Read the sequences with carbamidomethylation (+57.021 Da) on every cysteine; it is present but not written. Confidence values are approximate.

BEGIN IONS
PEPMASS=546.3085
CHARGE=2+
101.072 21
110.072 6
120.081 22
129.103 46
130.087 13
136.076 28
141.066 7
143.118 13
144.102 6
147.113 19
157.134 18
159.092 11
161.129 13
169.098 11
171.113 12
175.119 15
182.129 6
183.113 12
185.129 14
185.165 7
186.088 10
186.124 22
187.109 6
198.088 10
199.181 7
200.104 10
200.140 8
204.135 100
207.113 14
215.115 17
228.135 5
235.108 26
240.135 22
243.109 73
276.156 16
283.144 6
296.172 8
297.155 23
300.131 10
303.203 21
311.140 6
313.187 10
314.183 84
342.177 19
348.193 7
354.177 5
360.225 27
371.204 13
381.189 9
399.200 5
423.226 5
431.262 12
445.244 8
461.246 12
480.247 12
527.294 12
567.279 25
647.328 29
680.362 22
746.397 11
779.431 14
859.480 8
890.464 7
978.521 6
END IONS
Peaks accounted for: no assignments
Hits: not identified
Observed mass: 1090.602 Da

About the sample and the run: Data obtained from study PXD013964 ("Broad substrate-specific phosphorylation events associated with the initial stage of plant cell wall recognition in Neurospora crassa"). organism=Neurospora crassa. Experimental condition: strain: FGSC 2489; genotype: wild type; medium: Vogel's salts, pre-grown on 2% sucrose; treatment: cellobiose; dose: 0.5%; time: 2 minute. The protease used was trypsin. The peptides were measured on Q Exactive.